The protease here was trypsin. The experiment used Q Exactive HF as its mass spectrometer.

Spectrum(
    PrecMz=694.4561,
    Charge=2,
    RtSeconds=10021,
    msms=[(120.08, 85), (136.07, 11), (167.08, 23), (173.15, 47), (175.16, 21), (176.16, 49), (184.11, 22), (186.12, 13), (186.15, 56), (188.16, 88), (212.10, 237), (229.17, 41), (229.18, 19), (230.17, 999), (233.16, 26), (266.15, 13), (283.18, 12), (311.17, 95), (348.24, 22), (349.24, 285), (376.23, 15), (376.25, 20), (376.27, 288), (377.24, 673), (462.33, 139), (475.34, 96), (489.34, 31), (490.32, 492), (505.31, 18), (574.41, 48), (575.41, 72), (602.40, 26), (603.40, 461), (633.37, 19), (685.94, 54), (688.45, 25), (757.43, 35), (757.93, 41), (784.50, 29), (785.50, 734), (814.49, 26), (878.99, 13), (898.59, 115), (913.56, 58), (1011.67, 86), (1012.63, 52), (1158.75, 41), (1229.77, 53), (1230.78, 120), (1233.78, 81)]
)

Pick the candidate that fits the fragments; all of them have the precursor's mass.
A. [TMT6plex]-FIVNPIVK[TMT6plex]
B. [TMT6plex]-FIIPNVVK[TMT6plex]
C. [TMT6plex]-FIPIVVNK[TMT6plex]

Option B: [TMT6plex]-FIIPNVVK[TMT6plex]. b and y ion matches: 8 for A, 13 for B and 7 for C.

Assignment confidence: 99%
What each peak is: 376.27 y1; 475.34 y2; 574.41 y3; 688.45 y4; 785.50 y5; 898.59 y6; 1011.67 y7; 377.24 b1; 490.32 b2; 603.40 b3; 814.49 b5; 913.56 b6; 1012.63 b7; 349.24 a1; 462.33 a2; 575.41 a3; 685.94 p-NH3++; 184.11 internal-PN-CO; 212.10 internal-PN; 311.17 internal-PNV; 120.08 imm F; 230.17 tag ion